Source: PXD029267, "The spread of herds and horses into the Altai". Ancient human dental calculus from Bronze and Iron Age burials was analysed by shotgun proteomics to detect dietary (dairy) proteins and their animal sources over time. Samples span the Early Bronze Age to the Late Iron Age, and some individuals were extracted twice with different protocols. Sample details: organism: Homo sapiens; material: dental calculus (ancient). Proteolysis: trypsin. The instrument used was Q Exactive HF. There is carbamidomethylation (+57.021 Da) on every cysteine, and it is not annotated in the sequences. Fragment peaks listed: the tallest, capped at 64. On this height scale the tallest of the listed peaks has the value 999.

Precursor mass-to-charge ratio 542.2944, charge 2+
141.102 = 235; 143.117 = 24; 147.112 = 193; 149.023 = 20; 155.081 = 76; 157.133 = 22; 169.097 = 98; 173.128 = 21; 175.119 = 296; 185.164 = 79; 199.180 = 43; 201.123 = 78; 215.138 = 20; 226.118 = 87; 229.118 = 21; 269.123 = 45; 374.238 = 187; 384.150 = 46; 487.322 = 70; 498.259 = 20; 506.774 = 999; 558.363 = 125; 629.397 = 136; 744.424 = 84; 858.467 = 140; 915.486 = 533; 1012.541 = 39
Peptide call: APGNDAAIGGLK (secure)
PTMs: none
Calculated monoisotopic mass: 1082.5720 Da
Precursor mass error: +2.1 ppm
Bond coverage: 9 of 11
Neutral mass: 1082.574 Da
Order not shown by the fragments: G9-L11
Fragment matches:
141.102 = 235 (a2); 143.117 = 24 (?); 147.112 = 193 (y1); 149.023 = 20 (?); 155.081 = 76 (int PG); 157.133 = 22 (?); 169.097 = 98 (b2); 173.128 = 21 (?); 175.119 = 296 (?); 185.164 = 79 (?); 199.180 = 43 (?); 201.123 = 78 (?); 215.138 = 20 (?); 226.118 = 87 (b3); 229.118 = 21 (?); 269.123 = 45 (int PGN); 374.238 = 187 (y4); 384.150 = 46 (int PGND); 487.322 = 70 (y5); 498.259 = 20 (y11-NH3++); 506.774 = 999 (y11++); 558.363 = 125 (y6); 629.397 = 136 (y7); 744.424 = 84 (y8); 858.467 = 140 (y9); 915.486 = 533 (y10); 1012.541 = 39 (y11)